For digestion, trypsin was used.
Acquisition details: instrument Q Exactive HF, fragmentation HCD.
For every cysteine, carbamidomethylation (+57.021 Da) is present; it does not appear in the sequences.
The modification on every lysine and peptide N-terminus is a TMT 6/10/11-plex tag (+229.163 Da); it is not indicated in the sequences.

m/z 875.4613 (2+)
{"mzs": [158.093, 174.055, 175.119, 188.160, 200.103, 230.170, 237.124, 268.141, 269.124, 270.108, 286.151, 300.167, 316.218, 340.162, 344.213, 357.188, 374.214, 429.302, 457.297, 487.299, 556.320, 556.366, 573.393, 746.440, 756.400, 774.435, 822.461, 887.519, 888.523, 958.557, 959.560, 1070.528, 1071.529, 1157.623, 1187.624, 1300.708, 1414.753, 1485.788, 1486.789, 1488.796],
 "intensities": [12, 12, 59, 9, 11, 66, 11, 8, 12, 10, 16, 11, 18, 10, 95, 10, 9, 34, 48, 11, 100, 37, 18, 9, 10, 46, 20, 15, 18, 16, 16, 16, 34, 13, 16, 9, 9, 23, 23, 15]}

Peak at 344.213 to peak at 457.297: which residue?
The spacing comes out at 113.084. That corresponds to leucine or isoleucine (L/I), residue mass 113.084.

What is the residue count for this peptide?
Residue count: 12.

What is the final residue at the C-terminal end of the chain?
It is arginine (R).

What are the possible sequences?
NIVW[+31.9898]IAECISQR - 0.90

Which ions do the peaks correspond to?
ion	m/z
y1-NH3	158.093
y1	175.119
intact tag	230.170
y2-NH3	286.151
a1	316.218
b1	344.213
a2	429.302
b2	457.297
b3	556.366
a4	746.440
b4	774.435
b5	887.519
b6	958.557
b6 isotope	959.560

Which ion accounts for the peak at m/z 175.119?
m/z: 175.119 | Ion: y1 | Description: the last residue (R), charge 1+

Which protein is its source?
V-type proton ATPase subunit d 2 (Atp6v0d2, Q80SY3), residues 327 to 338.

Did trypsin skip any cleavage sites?
None were missed.

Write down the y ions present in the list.
y1.